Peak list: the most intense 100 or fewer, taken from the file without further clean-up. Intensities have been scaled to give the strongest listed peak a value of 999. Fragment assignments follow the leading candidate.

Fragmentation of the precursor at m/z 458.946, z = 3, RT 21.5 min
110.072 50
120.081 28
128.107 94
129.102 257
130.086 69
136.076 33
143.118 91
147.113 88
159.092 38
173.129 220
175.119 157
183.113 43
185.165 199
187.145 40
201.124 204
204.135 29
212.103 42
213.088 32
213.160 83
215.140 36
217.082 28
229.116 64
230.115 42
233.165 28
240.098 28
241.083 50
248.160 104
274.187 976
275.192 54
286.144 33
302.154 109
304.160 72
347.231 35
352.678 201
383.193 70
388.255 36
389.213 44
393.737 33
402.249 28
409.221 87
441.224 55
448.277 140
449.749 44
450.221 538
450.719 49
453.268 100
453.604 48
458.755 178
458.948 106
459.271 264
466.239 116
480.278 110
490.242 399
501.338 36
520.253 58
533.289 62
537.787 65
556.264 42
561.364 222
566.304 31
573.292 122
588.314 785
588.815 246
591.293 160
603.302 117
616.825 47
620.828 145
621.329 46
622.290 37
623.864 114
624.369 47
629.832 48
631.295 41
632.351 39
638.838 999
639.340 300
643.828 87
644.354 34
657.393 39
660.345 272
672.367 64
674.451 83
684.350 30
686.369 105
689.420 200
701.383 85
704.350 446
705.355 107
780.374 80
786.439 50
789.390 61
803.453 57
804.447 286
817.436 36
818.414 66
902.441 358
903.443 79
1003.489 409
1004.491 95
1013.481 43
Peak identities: 129.10 is y1-H2O; 130.09 is y1-NH3; 147.11 is y1; 248.16 is y2; 347.23 is y3; 448.28 is y4; 453.27 is parent-NH3 3+; 453.60 is parent-NH3 3+ M+1; 458.95 is parent 3+; 556.26 is b5-NH3; 561.36 is y5; 573.29 is b5; 623.86 is y11 2+; 624.37 is y11 2+ M+1; 674.45 is y6; 684.35 is b6-NH3; 701.38 is b6
Rank 1: KSEIDKIITVTK (90%)
Mods: none | Elemental formula: C61H111N15O20 | Intensity explained: 13% | Bond coverage: 8 of 11 | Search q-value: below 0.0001 | Taxon: Cellulophaga lytica | Measured neutral mass: 1373.816 Da | Stretches of unproven order: S2-D5
Likely co-fragmented peptide: VTTDRVIAMDVR [z=3] - 175.12 is y1; 201.12 is b2; 274.19 is y2; 389.21 is y3; 520.25 is y4; 591.29 is y5; 672.37 is b6

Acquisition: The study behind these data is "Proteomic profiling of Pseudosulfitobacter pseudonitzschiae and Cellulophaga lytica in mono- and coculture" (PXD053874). The study's record names Cellulophaga lytica and Pseudosulfitobacter pseudonitzschiae. Experimental condition: material: cells from agar colonies; medium: RMAR agar (1.2% agar). The protein sample was treated with trypsin for digestion. Acquired on Orbitrap Exploris 480 with HCD.